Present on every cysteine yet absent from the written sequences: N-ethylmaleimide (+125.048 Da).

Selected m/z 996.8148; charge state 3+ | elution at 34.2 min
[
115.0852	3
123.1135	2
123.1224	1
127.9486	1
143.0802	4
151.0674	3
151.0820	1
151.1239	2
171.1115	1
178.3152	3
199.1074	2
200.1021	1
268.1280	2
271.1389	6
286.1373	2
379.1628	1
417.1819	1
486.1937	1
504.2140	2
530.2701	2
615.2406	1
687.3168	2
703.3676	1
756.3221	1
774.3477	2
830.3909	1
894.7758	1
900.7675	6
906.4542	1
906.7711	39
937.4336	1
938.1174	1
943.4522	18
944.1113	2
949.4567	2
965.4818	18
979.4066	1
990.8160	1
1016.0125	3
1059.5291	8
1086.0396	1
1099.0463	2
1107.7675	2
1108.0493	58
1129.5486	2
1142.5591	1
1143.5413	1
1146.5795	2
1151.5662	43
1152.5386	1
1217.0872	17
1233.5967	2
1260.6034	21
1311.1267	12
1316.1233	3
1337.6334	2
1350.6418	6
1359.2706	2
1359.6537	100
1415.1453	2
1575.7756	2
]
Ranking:
1. AAQPTSMSPSTPTRPSSASSPSTAATGTPTR | 0.90
Modifications: none
Molecular formula: C121H202N38O48S
Precursor mass error: -1.0 ppm
Intensity explained: 86%
Cleavages seen: 14 of 30
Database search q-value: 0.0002
Observed mass: 2987.423 Da
Peak labels: 115.0852: a2, 143.0802: b2, 171.1115: PT-CO internal, 199.1074: PT internal, 200.1021: AQ internal, 268.1280: PTS-H2O internal, 271.1389: b3, 286.1373: PTS internal, 417.1819: PTSM internal, 504.2140: PTSMS internal, 530.2701: y11 2+, 687.3168: b7, 703.3676: y7, 756.3221: b8-H2O, 774.3477: b8, 906.7711: y28 3+, 949.4567: y29 3+, 965.4818: y20 2+, 990.8160: precursor-H2O 3+, 1016.0125: y21 2+, 1059.5291: y11, 1099.0463: y23-H2O 2+, 1108.0493: y23 2+, 1129.5486: y12-NH3, 1142.5591: y24-H2O 2+, 1143.5413: b24 2+, 1146.5795: y12, 1151.5662: y24 2+, 1217.0872: y25 2+, 1233.5967: y13, 1260.6034: y26 2+, 1311.1267: y27 2+, 1350.6418: y28-H2O 2+, 1359.6537: y28 2+, 1415.1453: y29-NH3 2+, 1575.7756: y17

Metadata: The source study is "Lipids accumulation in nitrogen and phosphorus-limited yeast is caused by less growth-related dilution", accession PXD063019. Species listed for the study: Yarrowia lipolytica and Rhodotorula toruloides. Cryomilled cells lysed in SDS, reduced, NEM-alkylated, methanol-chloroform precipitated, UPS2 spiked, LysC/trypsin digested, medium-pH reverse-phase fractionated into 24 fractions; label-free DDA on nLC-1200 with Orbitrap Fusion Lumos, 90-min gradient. The sample: strain: IFO0880; material: cells; method: label-free data-dependent acquisition, Orbitrap Fusion Lumos. Digestion was done with trypsin. Fragmentation | HCD.